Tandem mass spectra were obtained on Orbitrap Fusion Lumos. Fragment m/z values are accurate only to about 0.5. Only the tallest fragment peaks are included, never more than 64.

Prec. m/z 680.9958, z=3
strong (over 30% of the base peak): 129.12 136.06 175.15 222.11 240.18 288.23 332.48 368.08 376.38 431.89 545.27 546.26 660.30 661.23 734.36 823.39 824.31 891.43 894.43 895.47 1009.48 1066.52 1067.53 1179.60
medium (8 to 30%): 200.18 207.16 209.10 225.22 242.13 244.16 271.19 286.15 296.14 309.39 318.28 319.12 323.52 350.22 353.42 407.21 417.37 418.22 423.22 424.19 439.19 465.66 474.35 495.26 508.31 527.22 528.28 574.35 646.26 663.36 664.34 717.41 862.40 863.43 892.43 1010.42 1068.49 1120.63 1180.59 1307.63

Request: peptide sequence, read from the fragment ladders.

The neutral mass is 2039.966 Da for the 3+ precursor at m/z 680.9958.

Reading the y ions from the C-terminus, with water plus a proton (19.018) as the start:
y1 175.15: +156.13 = R
y2 288.23: +113.08 = L/I
y3 417.37: +129.14 = E
y4 545.27: +127.90 = K/Q
y5 660.30: +115.03 = D
y6 823.39: +163.09 = Y
y7 894.43: +71.04 = A
y8 1009.48: +115.05 = D
y9 1066.52: +57.04 = G
y10 1179.60: +113.08 = L/I
y11 1307.63: +128.03 = K/Q
MH+ exceeds the last y ion by 733.34, corresponding to residues left unassigned

b ladder as read from the N-terminus, with a proton (1.007) as the base:
b(n) 240.18: +239.17 = residues left unassigned
b(n) 439.19: +199.01 = perhaps A + K/Q (order unknown)
b(n) 663.36: +224.17 = perhaps H + S (order unknown)
b(n) 734.36: +71.00 = A
b(n) 862.40: +128.04 = K/Q

Result: [239.17 Da][199.01 Da][224.17 Da]A(K/Q)LGDAYD(K/Q)ELR, incomplete where a mass is shown. Any L could be I.

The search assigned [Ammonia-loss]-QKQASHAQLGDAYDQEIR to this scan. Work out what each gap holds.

The gap of 239.17 is [Ammonia-loss]-QK, calculated 239.127.
The gap of 199.01 is QA, calculated 199.096.
The gap of 224.17 is SH, calculated 224.091.
Calculated mass 2039.966 Da; observed 2039.966 Da.

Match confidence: near certain
Ion assignments:
545.27,y4
660.30,y5
1066.52,y9
894.43,y7
823.39,y6
288.23,y2
136.06,Imm-Y
175.15,y1
1067.53,y9 M+1
240.18,b2
1179.60,y10
368.08,b3 or b7²⁺
1009.48,y8
824.31,y6 M+1
332.48,b6²⁺
431.89,b8²⁺
895.47,y7 M+1
546.26,y4 M+1
661.23,y5 M+1
734.36,b7
222.11,b2-H2O
417.37,y3
528.28,y4-NH3
663.36,b6
350.22,b3-H2O
862.40,b8
574.35,b11²⁺
1180.59,y10 M+1
1010.42,y8 M+1
407.21,b12³⁺
664.34,b6 M+1
863.43,b8 M+1
271.19,y2-NH3
209.10,y3²⁺
527.22,y4-H2O
1307.63,y11
717.41,b7-NH3
439.19,b4